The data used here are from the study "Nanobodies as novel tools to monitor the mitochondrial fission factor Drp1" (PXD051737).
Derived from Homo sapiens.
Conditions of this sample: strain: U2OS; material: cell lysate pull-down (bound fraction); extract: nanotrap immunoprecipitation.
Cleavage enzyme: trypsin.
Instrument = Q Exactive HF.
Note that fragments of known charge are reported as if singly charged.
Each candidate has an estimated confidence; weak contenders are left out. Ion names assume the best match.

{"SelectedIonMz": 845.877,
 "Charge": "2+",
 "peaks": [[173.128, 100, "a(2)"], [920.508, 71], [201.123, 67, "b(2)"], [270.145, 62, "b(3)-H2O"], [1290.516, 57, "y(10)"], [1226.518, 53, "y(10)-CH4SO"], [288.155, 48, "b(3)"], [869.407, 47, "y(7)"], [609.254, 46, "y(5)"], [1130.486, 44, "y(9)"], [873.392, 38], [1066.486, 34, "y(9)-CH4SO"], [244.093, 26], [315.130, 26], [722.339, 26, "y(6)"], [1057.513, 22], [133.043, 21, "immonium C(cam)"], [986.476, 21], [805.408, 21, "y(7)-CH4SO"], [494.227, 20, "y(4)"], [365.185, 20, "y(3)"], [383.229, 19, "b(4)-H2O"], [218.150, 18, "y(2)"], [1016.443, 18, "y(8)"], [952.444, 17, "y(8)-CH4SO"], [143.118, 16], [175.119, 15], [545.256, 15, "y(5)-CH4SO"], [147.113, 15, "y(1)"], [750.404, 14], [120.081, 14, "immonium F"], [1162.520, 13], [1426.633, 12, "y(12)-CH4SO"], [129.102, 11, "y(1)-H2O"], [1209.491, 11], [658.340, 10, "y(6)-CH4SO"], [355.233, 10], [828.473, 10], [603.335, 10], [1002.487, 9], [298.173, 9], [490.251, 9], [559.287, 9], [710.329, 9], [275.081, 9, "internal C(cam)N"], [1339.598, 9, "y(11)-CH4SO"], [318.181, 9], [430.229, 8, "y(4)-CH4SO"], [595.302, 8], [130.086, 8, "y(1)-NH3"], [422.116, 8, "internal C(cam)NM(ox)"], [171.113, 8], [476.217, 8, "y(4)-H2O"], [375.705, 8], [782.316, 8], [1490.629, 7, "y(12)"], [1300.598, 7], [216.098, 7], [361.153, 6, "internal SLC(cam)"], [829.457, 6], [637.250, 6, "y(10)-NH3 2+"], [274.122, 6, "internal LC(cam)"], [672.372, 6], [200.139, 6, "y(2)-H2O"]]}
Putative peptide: SLSLC(cam)NM(ox)FLDEM(ox)AK
P(correct): 99%
Also possible: none in contention
Modifications: carbamidomethylation on C5, oxidation on M7 and oxidation on M12
Intensity explained: 68%
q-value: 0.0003
Neutral mass: 1689.739 Da